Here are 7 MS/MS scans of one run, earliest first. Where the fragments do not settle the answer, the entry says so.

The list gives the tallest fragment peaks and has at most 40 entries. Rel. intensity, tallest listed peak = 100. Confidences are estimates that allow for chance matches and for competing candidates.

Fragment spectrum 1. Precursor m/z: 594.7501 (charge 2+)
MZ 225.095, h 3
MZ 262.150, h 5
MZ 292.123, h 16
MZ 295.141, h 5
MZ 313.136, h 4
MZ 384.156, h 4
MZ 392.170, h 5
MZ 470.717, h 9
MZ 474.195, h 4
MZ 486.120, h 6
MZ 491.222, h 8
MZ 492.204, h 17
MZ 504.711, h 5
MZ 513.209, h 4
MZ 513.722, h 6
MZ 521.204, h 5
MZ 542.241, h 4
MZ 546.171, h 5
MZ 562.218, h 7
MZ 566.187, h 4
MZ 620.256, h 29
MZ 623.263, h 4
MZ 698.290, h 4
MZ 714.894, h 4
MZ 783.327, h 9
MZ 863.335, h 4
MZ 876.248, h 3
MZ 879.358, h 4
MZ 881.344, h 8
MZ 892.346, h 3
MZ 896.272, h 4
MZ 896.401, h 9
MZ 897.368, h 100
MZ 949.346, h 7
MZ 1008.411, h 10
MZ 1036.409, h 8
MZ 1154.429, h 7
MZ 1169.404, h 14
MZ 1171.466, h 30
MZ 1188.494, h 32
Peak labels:
y2+: 262.150
y4+: 491.222
y5+: 620.256
y6+: 783.327
y6++: 392.170
y7+: 897.368
y8++: 513.209
b5+: 698.290
y4-NH3+: 474.195
y7-H2O+: 879.358
y8-NH3+: 1008.411
y8-NH3++: 504.711
parent+: 1188.494
Ranked matches:
1. YQNYQ(deam)NDSR | 65%
2. YQNYQN(deam)DSR | 35%

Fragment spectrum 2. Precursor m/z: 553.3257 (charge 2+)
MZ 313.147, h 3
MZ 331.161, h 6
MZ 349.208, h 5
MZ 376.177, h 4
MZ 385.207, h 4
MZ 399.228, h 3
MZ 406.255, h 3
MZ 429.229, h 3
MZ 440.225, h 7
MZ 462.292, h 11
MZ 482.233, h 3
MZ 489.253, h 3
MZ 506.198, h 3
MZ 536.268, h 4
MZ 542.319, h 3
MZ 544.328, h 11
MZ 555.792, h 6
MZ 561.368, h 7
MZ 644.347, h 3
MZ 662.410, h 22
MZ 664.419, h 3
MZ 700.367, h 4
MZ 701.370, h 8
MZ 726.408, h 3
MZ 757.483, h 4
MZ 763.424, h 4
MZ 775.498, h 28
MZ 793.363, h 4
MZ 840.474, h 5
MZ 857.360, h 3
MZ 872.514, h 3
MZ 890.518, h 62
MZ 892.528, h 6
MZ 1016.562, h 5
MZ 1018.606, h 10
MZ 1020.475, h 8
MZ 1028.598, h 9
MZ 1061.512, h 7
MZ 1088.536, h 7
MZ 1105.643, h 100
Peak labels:
y3+: 349.208
y4+: 462.292
y5+: 561.368
y6+: 662.410
y7+: 775.498
y8+: 890.518
y9+: 1018.606
b3+: 331.161
y7-H2O+: 757.483
y8-H2O+: 872.514
b3-H2O+: 313.147
b8-H2O+: 840.474
parent-H2O++: 544.328
parent+: 1105.643
Ranked matches:
1. SKDLTVLTTK | 99%
Mass error: -2.0 ppm | Bonds covered: 7 of 9

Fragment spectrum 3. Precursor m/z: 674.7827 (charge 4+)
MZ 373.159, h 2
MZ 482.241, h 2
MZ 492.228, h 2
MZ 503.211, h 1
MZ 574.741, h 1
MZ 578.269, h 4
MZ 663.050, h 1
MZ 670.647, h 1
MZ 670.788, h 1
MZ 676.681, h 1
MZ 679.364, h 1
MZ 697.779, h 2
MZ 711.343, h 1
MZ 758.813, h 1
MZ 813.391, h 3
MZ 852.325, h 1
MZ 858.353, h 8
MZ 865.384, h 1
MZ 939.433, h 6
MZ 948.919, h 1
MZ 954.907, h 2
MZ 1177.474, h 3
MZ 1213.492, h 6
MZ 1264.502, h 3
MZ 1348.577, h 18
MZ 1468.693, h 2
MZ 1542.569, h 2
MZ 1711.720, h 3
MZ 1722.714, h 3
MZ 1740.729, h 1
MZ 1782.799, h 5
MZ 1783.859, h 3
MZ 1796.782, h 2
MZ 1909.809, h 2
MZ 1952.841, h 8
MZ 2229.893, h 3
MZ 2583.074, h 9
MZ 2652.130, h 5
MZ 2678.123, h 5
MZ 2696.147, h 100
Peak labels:
y4+: 492.228
y8+: 858.353
y11++: 578.269
y24+: 2583.074
b19+: 1952.841
b16-NH3+: 1722.714
parent++: 1348.577
parent+: 2696.147
Ranked matches:
1. LGGSYFNQTASTEFPTVGGHDAMDR plus a calcium ion in place of two protons (+37.947 Da), site not determined | 40%

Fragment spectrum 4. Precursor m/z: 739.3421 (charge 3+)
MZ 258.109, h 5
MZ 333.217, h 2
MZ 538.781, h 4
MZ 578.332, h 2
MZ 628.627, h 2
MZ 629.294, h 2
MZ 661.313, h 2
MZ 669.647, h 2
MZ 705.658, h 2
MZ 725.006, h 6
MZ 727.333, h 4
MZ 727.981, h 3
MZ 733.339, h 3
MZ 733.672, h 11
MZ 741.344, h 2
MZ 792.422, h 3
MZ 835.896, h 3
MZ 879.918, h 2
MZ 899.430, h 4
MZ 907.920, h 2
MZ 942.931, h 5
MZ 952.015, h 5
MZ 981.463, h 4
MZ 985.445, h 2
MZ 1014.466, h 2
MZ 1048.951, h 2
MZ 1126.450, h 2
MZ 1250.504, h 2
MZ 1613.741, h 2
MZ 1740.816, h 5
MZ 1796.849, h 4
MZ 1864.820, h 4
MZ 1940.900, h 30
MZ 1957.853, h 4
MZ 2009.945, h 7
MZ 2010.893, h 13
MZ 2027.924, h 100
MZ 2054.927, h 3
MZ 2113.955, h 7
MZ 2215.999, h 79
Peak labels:
y3+: 333.217
y7+: 792.422
y9++: 538.781
y14++: 835.896
y16++: 907.920
y18+: 1940.900
y19+: 2027.924
y19++: 1014.466
y20+++: 705.658
y15-NH3+: 1740.816
y16-H2O+: 1796.849
y16-NH3++: 899.430
y19-H2O+: 2009.945
y19-NH3+: 2010.893
b3-H2O+: 258.109
parent-H2O+++: 733.339
parent-NH3+++: 733.672
parent+: 2215.999
Ranked matches:
1. TSSGS(-h2o)GSGFFDQHFSQPFSVK | 15%
2. TSS(-h2o)GSGSGFFDQHFSQPFSVK | 15%

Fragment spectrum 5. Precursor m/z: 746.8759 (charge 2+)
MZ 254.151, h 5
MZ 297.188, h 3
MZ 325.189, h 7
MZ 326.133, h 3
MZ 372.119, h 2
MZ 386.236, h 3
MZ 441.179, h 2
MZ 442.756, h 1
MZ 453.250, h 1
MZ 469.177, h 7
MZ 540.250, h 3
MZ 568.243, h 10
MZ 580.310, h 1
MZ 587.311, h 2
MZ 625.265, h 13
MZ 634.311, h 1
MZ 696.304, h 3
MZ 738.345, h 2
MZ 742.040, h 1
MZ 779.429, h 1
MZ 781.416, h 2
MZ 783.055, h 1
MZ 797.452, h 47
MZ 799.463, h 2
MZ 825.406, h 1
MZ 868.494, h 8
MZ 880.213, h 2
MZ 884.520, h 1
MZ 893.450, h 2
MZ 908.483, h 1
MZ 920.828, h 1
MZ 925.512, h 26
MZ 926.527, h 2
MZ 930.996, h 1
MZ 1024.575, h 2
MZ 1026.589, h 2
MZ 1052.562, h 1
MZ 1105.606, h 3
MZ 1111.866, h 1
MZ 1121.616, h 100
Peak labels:
y4+: 386.236
y6+: 587.311
y8+: 797.452
y9+: 868.494
y10+: 925.512
y11+: 1024.575
y12+: 1121.616
b3+: 372.119
b4+: 469.177
b5+: 568.243
b6+: 625.265
b7+: 696.304
y8-H2O+: 779.429
y10-NH3+: 908.483
a4+: 441.179
a5+: 540.250
internal-PVG: 254.151
internal-PLN: 325.189
internal-PLNSPA: 580.310
Ranked matches:
1. C(pyrocam)DIPVGAPLNSPAAK | 70%

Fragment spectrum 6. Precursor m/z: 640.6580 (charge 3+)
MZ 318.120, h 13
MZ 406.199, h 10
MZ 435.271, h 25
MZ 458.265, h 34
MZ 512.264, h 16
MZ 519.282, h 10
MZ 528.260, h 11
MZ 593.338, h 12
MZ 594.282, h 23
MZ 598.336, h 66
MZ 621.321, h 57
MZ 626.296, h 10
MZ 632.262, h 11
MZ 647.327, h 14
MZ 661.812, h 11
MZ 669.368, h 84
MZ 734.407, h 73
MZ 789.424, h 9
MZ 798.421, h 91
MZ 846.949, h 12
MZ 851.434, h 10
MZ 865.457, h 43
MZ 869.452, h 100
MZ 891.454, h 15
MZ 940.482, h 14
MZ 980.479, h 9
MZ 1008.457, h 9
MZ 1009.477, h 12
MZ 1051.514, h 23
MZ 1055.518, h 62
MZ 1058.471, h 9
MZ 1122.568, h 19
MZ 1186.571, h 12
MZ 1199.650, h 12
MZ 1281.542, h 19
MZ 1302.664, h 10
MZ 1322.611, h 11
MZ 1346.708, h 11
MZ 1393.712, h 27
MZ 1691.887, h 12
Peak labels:
y3+: 435.271
y4+: 598.336
y5+: 669.368
y6+: 798.421
y7+: 869.452
y8+: 940.482
y9+: 1055.518
y9++: 528.260
y10+: 1186.571
b4+: 458.265
b5+: 621.321
b6+: 734.407
b7+: 865.457
b8+: 980.479
b9+: 1051.514
b10+: 1122.568
b11++: 626.296
b12+: 1322.611
b12++: 661.812
y7-H2O+: 851.434
internal-EIY: 406.199
internal-EIYL: 519.282
Ranked matches:
1. SKEIYLMN(deam)AAEAYFLR | 99%
Mass error: +1.2 ppm | Bonds covered: 10 of 15

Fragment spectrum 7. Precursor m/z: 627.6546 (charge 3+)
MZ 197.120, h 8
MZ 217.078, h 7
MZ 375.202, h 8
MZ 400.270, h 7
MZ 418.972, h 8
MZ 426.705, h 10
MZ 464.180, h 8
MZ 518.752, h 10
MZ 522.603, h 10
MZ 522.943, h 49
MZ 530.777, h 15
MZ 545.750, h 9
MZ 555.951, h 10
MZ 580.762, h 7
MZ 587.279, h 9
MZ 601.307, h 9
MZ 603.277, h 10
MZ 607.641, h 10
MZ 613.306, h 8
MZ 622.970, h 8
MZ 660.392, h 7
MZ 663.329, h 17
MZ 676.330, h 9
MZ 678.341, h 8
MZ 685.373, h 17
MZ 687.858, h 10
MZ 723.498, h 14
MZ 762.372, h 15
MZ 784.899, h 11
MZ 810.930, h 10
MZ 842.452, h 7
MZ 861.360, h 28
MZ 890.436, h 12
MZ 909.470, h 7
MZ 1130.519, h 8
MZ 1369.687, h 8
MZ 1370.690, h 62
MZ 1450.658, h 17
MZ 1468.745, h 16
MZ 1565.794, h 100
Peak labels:
y6+: 660.392
y10++: 587.279
y12+: 1369.687
y13+: 1468.745
y14+: 1565.794
y14+++: 522.603
y16++: 890.436
b2+: 217.078
b8+: 861.360
y12-H2O++: 676.330
internal-FNI: 375.202
Ranked matches:
1. TDVPVPVDVFNIADITK and a potassium ion in place of a proton (+37.956 Da), position not fixed by the fragments | 90%

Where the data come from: The sample material stems from Flavobacterium johnsoniae. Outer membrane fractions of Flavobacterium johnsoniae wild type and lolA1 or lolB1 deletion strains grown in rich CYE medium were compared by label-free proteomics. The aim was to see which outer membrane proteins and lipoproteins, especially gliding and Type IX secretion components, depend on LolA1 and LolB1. Protease used: trypsin. The peptides were measured on timsTOF Pro.